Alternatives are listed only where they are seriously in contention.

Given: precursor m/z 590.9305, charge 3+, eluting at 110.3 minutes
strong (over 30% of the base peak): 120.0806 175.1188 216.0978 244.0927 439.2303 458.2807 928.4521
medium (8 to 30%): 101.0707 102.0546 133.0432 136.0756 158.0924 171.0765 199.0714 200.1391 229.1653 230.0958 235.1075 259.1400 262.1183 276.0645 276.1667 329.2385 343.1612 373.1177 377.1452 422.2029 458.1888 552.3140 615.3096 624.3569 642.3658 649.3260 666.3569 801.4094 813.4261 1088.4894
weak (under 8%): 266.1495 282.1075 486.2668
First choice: [Carbamidomethyl]-GEVDQPC[Carbamidomethyl]DFNIYTR (0.70)
Precursor neutral mass: 1769.770 Da
Peak assignments:
175.1188: y1+
276.1667: y2+
439.2303: y3+
552.3140: y4+
666.3569: y5+
813.4261: y6+
928.4521: y7+
1088.4894: y8+
244.0927: b2+
343.1612: b3+
458.1888: b4+
158.0924: y1-NH3+
259.1400: y2-NH3+
422.2029: y3-NH3+
649.3260: y5-NH3+
216.0978: a2+
262.1183: FN internal
276.0645: C[Carbamidomethyl]D internal
373.1177: PC[Carbamidomethyl]D internal
377.1452: DFN internal
101.0707: imm. Q
102.0546: imm. E
120.0806: imm. F
133.0432: imm. C(cam)
136.0756: imm. Y

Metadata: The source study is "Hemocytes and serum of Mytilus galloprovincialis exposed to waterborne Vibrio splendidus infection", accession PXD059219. Derived from Mytilus galloprovincialis. Protein cleavage by trypsin. The mass spectrometer was LTQ Orbitrap Elite.